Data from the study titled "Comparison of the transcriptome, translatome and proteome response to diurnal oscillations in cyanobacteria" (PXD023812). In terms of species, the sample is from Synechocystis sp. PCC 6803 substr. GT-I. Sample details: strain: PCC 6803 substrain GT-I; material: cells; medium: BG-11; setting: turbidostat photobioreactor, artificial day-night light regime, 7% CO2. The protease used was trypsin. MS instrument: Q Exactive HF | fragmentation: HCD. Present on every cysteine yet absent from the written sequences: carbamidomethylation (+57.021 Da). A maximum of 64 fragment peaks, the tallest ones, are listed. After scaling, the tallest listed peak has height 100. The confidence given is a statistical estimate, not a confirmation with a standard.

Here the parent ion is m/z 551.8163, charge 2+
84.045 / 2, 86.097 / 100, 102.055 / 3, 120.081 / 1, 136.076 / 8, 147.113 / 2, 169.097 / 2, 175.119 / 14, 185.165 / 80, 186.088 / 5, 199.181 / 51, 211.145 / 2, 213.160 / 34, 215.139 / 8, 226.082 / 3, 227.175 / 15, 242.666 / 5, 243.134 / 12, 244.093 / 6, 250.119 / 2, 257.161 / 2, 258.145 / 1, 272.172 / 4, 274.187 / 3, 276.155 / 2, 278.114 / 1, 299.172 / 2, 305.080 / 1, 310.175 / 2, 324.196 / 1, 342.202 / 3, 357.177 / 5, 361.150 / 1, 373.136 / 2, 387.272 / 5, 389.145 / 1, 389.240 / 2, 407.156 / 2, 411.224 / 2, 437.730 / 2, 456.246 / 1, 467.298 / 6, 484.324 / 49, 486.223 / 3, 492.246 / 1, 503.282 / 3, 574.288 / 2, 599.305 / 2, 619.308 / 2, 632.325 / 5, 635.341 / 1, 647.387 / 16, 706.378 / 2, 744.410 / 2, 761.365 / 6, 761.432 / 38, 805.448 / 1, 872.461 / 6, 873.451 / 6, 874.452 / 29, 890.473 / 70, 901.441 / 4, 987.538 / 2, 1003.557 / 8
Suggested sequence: VLENYPLVR
Confidence: secure
Modified residues: none | Error: -0.2 ppm | Backbone bonds with an ion: 8 of 8 | From protein: Ferredoxin--NADP reductase (petH, Q55318) | Taxon: Synechocystis sp. | Observed mass: 1101.618 Da | Order not fixed by the main ion series: none
Identified fragments: [(175.119, "y1 +R"), (274.187, "y2 +V"), (387.272, "y3 +L"), (484.324, "y4 +P"), (242.666, "y4(2+)"), (647.387, "y5 +Y"), (324.196, "y5(2+)"), (761.432, "y6 +N"), (890.473, "y7 +E"), (1003.557, "y8 +L"), (213.160, "b2 +VL"), (342.202, "b3 +E"), (456.246, "b4 +N"), (619.308, "b5 +Y"), (257.161, "y2-NH3"), (467.298, "y4-NH3"), (744.410, "y6-NH3"), (872.461, "y7-H2O"), (873.451, "y7-NH3"), (185.165, "a2"), (211.145, "int(PL)"), (215.139, "int(LE-CO)"), (226.082, "int(EN-H2O)"), (243.134, "int(LE)"), (244.093, "int(EN)"), (250.119, "int(NY-CO)"), (278.114, "int(NY)"), (357.177, "int(LEN)"), (389.145, "int(ENY-H2O)"), (407.156, "int(ENY)"), (84.045, "imm(E-H2O)"), (86.097, "imm(L/I)"), (102.055, "imm(E)"), (136.076, "imm(Y)")]